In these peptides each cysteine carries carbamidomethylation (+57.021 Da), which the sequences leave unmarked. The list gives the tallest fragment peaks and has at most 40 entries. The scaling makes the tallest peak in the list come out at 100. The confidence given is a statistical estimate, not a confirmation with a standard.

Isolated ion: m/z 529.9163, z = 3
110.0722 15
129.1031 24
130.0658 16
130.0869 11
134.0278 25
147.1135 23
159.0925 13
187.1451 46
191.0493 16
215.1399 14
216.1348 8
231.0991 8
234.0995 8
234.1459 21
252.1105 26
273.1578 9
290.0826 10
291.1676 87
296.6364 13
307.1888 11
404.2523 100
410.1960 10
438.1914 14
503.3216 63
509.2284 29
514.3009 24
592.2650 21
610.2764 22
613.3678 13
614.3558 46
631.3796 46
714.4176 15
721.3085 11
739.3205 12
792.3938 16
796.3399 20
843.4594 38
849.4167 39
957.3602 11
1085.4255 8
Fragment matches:
147.11: y1 +K
234.15: y2 +S
291.17: y3 +G
404.25: y4 +L
503.32: y5 +V
792.39: y7 +CQ[Deamidated]
849.42: y8 +G
252.11: b3 +GGH
438.19: b4 +W
509.23: b5 +A
610.28: b6 +T
739.32: b7 +E
796.34: b8 +G
1085.43: b10 +CQ[Deamidated]
721.31: b14²⁺
129.10: y1-H2O
130.09: y1-NH3
216.13: y2-H2O
273.16: y3-H2O
614.36: y6-H2O
234.10: b3-H2O
592.27: b6-H2O
296.64: b6-H2O²⁺
410.20: a4
231.10: internal TE
290.08: internal CQ[Deamidated]
110.07: immonium H
159.09: immonium W
Call: GGHWATEGCQ[Deamidated]VLGSK
Confidence: high
Modified residues: deamidation on Q10; Molecular formula: C67H102N20O23S; Intensity explained: 72%; Source protein: Adhesion G protein-coupled receptor E5 (ADGRE5, P48960); Protein positions: 505-519; Protein's organism: Homo sapiens; Order not fixed by the main ion series: G1-H3, C9-Q10

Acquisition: Sample species: Homo sapiens. Enzyme used for proteolysis: trypsin. For these spectra the fragmentation method was HCD.